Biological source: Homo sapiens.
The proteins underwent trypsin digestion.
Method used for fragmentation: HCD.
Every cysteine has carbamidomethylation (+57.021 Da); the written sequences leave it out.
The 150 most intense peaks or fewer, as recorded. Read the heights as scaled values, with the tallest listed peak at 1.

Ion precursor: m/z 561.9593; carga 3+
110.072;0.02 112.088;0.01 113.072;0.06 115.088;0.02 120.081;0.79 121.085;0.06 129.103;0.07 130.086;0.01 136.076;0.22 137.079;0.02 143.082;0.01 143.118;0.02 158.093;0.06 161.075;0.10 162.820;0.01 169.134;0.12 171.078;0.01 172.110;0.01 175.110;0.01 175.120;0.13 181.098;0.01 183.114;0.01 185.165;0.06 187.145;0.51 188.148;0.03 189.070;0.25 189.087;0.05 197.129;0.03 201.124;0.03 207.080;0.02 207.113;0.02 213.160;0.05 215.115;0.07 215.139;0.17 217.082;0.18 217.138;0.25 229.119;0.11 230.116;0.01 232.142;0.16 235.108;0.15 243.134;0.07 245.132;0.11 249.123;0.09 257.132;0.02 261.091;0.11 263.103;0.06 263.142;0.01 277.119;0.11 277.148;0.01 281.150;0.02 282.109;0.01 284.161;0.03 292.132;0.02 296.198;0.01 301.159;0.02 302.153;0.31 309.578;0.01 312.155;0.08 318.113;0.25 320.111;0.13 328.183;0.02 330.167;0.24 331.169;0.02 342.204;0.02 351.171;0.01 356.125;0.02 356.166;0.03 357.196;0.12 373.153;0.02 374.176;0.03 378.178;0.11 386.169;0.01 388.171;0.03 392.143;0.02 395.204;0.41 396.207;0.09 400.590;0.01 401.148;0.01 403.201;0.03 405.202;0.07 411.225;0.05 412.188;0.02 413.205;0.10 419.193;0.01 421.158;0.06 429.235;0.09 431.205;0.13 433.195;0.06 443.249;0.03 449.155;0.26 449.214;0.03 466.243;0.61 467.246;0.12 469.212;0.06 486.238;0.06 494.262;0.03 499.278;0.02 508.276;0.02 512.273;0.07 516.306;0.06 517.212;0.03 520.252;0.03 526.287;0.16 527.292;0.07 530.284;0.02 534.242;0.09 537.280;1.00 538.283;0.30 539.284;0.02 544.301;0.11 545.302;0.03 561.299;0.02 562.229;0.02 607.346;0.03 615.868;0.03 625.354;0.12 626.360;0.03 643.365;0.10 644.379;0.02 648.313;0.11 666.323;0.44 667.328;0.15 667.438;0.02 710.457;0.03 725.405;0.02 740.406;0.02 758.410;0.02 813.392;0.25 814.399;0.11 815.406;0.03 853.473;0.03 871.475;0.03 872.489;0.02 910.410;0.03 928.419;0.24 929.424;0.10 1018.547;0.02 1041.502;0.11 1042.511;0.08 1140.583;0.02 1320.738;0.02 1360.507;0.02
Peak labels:
mz,ion
112.088,imm. R-NH3
115.088,int AA-CO
120.081,imm. F
121.085,imm. F M+1
136.076,imm. Y
137.079,imm. Y M+1
143.082,int AA
158.093,y1-NH3+
175.120,y1+
183.114,int LS-H2O
185.165,int LV-CO
187.145,a2+
188.148,a2+ M+1
189.087,int SE-CO
197.129,b2-H2O+
201.124,int LS
207.113,int AY-CO
213.160,int LV
215.115,y2-NH3+
215.139,b2+
217.082,int SE
229.119,int LD
232.142,y2+
235.108,int AY
243.134,int EL
249.123,int FE-CO
263.103,int DF
277.119,int FE
284.161,b3-H2O+
292.132,int AYG
312.155,int LSE-H2O
330.167,int LSE
331.169,int LSE M+1
342.204,int ELV
378.178,y3-NH3+
395.204,y3+
396.207,y3+ M+1
413.205,b4-H2O+
419.193,int FEAA
429.235,int SELV
443.249,int LSEL
449.214,y4-NH3+
466.243,y4+
467.246,y4+ M+1
516.306,a5+
520.252,y5-NH3+
526.287,b5-H2O+
527.292,b5-H2O+ M+1
537.280,y5+
538.283,y5+ M+1
539.284,y5+ M+2
544.301,b5+
545.302,b5+ M+1
625.354,b6-H2O+
626.360,b6-H2O+ M+1
643.365,b6+
648.313,y6-H2O+
666.323,y6+
667.328,y6+ M+1
813.392,y7+
814.399,y7+ M+1
815.406,y7+ M+2
853.473,b8-H2O+
871.475,b8+
910.410,y8-H2O+
928.419,y8+
929.424,y8+ M+1
1018.547,b9+
1041.502,y9+
1042.511,y9+ M+1
1140.583,y10+
Ranked matches: {"TLSELVLDFEAAYGR": "very strong"}
Share of listed intensity explained: 71%
Cleavages seen: 11 of 14
Organism: Homo sapiens
Precursor neutral mass: 1682.856 Da